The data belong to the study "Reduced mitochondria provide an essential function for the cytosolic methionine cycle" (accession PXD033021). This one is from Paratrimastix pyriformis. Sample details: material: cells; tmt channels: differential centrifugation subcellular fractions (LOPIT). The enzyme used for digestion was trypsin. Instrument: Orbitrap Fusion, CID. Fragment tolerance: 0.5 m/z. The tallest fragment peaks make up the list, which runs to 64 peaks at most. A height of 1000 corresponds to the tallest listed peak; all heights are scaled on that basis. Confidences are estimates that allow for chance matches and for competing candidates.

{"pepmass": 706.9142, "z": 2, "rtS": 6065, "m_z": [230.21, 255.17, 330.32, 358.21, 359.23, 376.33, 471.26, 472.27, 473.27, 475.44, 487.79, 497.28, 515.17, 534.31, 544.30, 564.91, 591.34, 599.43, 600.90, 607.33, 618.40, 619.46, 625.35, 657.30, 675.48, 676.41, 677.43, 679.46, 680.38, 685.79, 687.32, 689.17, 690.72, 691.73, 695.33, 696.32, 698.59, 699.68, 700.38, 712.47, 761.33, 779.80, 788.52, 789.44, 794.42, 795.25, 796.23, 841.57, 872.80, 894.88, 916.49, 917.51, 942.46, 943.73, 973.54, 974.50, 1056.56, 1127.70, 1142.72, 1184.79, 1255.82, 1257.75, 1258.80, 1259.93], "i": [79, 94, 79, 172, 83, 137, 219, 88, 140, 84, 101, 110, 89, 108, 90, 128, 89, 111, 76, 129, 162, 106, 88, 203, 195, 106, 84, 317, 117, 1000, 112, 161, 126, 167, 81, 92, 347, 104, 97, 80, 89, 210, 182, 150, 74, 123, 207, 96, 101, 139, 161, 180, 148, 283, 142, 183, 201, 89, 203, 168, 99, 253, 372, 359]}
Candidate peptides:
- [+229.1629]-GALFGIQGPAPR 0.99
Modifications: a TMT 6/10/11-plex tag on the N-terminus; Mass error: -0.0 ppm; Share of listed intensity explained: 21%; Bonds covered: 7 of 11; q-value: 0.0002; Protein: Exosome complex exonuclease RRP44 (PAPYR_4419, A0ABQ8ULG3); Precursor neutral mass: 1411.814 Da
Ions assigned:
mz,ion
255.17,y2-NH3
330.32,a2
358.21,b2
471.26,b3
472.27,b3 iso1
497.28,y5
618.40,b4
625.35,y6
657.30,b5-H2O
675.48,b5
676.41,b5 iso1
788.52,b6
916.49,b7
942.46,y9
973.54,b8